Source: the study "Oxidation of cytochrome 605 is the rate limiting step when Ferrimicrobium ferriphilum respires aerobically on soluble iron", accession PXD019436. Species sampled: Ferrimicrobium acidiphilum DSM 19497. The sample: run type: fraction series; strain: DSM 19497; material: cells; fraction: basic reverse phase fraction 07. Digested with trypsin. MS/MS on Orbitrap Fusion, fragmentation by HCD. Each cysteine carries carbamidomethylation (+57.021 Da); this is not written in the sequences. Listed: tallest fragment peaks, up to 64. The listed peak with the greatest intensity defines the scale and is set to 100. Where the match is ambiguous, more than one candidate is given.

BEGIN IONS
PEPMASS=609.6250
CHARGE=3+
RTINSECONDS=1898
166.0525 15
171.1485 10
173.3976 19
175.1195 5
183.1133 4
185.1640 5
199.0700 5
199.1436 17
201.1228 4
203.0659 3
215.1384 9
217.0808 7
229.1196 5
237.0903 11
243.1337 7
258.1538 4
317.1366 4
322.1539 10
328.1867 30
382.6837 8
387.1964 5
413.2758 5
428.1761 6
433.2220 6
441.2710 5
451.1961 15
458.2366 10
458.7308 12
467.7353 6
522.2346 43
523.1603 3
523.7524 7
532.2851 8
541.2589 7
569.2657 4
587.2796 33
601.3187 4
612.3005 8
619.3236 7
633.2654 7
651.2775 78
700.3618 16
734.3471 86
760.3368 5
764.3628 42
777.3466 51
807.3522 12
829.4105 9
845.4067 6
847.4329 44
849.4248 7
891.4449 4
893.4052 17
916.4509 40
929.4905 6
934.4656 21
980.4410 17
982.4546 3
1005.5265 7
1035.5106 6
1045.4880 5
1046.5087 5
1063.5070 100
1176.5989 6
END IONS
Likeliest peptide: RFEVSDLSEIEAEM[Oxidation]R
Probability correct: 0.99
Elemental formula: C76H123N21O29S; Calculated monoisotopic mass: 1825.8516 Da; Precursor mass error: +0.8 ppm; Explained intensity: 73%
Peak identities: 1063.5070 -> b9, 734.3471 -> b6, 651.2775 -> y5, 847.4329 -> b7, 522.2346 -> y4, 764.3628 -> y6, 916.4509 -> b8-H2O, 587.2796 -> y5-CH4SO, 934.4656 -> b8, 980.4410 -> y8, 893.4052 -> y7, 700.3618 -> y6-CH4SO, 451.1961 -> y3, 458.7308 -> b8-H2O++, 322.1539 -> y2, 458.2366 -> y4-CH4SO, 215.1384 -> int. EI-CO, 829.4105 -> y7-CH4SO, 532.2851 -> b4, 382.6837 -> y6++, 633.2654 -> y5-H2O, 619.3236 -> b5, 243.1337 -> int. EI, 217.0808 -> int. SE, 467.7353 -> b8++, 1035.5106 -> a9, 1176.5989 -> b10, 433.2220 -> b3, 1045.4880 -> b9-H2O, 387.1964 -> y3-CH4SO, 175.1195 -> y1, 199.0700 -> int. SE-H2O, 229.1196 -> int. EV, 201.1228 -> int. LS, 317.1366 -> y5-H2O++, 183.1133 -> int. LS-H2O, 203.0659 -> int. SD